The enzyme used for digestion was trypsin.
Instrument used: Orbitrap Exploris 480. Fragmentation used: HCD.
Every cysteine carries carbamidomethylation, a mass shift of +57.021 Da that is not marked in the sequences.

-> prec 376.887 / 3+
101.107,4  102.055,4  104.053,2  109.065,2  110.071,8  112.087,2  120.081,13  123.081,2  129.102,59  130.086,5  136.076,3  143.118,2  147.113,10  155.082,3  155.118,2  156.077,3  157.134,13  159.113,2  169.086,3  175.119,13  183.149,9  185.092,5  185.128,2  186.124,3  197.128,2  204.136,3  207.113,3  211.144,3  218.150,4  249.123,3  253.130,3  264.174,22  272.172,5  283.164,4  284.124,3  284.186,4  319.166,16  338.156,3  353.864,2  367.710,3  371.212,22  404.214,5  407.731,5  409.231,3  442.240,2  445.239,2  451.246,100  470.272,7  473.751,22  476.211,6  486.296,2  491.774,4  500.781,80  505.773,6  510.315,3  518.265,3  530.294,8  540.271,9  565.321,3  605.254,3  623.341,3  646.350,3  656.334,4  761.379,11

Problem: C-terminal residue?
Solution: R, arginine.

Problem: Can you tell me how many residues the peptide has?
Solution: The peptide has 10 residues.

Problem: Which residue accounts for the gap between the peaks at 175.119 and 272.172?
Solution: Here the gap is 97.053, a match for proline (P) with its residue mass of 97.053.

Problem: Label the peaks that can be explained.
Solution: {"a1": 101.107, "E immonium": 102.055, "R-NH3 immonium": 112.087, "y1": 175.119, "b2-NH3": 211.144, "y4^2": 264.174, "y2": 272.172, "precursor-NH3^3": 371.212, "y7^2": 407.731, "y8-H2O^2": 442.240, "y8^2": 451.246, "y9-H2O^2": 491.774, "y9^2": 500.781, "y4-NH3": 510.315}

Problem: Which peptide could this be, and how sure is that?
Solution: KVSGTEVRPR
ID confidence: 99%
Competing matches: none close

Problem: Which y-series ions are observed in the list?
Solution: y1, y2, y4, y7, y8 and y9.

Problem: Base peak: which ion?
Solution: The peak at m/z 451.246 belongs to y8^2, i.e. the last 8 residues (SGTEVRPR), charge 2+.